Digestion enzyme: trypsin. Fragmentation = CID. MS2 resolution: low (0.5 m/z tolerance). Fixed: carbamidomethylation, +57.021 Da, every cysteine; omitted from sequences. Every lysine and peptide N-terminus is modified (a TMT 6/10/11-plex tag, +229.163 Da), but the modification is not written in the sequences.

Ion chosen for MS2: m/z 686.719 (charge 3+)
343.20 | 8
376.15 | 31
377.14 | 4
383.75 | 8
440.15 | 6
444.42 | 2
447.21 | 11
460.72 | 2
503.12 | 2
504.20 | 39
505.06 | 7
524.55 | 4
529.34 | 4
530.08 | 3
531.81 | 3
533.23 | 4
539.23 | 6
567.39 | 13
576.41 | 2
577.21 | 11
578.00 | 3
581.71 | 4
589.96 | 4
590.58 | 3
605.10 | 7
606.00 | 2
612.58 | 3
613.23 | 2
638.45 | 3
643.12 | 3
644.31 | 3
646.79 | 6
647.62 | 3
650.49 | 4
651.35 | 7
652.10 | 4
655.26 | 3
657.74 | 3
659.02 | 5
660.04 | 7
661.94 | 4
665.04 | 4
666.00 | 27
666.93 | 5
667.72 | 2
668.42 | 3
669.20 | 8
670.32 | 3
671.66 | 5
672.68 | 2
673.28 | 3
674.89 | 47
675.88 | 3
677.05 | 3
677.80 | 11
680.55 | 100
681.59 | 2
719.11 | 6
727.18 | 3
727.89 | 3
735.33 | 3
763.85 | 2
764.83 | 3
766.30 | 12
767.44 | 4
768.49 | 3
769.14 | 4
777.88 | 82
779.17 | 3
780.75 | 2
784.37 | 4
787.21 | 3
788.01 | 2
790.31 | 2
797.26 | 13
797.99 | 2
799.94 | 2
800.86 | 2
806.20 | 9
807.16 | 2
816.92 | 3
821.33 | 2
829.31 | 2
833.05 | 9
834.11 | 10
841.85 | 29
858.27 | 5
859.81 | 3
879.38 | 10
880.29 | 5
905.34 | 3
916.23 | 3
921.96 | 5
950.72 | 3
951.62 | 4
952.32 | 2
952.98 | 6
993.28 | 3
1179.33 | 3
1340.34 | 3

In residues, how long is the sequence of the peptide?
A total of 16 residues.

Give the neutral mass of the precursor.
Multiplying (m/z − 1.00728) by 3 gives a neutral mass of 2057.135 Da.

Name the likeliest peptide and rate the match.
LPVGAVINCADNTGAK
Reliability: 99%

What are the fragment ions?
343.20 b1, 376.15 y1, 377.14 y1 isotope, 440.15 b2, 447.21 y2, 504.20 y3, 505.06 y3 isotope, 539.23 b3, 577.21 b9^2+, 680.55 p-18^3+, 766.30 b6, 767.44 b6 isotope, 777.88 b13^2+, 797.26 b14-18^2+, 806.20 b14^2+, 833.05 b15-18^2+, 834.11 y6, 841.85 b15^2+, 879.38 b7, 880.29 b7 isotope, 905.34 y7, 1179.33 y9